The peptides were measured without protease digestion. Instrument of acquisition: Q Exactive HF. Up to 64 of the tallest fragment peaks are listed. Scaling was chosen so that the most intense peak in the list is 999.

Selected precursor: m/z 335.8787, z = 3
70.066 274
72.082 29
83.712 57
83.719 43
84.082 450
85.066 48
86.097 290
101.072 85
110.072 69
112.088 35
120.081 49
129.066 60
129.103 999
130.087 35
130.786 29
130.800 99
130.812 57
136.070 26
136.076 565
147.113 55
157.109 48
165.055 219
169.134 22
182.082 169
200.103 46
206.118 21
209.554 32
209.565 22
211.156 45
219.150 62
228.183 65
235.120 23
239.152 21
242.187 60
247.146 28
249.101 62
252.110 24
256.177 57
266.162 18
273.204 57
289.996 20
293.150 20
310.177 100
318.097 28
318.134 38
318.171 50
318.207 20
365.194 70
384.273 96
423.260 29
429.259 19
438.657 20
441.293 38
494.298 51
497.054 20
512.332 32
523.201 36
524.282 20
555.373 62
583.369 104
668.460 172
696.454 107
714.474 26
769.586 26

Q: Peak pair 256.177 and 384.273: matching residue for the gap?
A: The gap is 128.096, which matches lysine (K), residue mass 128.095.

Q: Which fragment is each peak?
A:
m/z 182.082: y1
m/z 310.177: y2
m/z 423.260: y3
m/z 494.298: y4
m/z 256.177: b2
m/z 384.273: b3
m/z 441.293: b4
m/z 512.332: b5
m/z 583.369: b6
m/z 696.454: b7
m/z 293.150: y2-NH3
m/z 239.152: b2-NH3
m/z 120.081: b2-NH3++
m/z 228.183: a2
m/z 555.373: a6
m/z 668.460: a7
m/z 200.103: internal-GAA
m/z 72.082: imm(V)
m/z 84.082: imm(K-NH3)
m/z 86.097: imm(L/I)
m/z 112.088: imm(R-NH3)
m/z 136.076: imm(Y)

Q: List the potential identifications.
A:
1) RVKGAALKY	99%

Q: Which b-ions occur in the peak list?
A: b2, b3, b4, b5, b6 and b7.

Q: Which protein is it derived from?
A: Dedicator of cytokinesis protein 1 (DOCK1, Q14185), residues 792 to 800.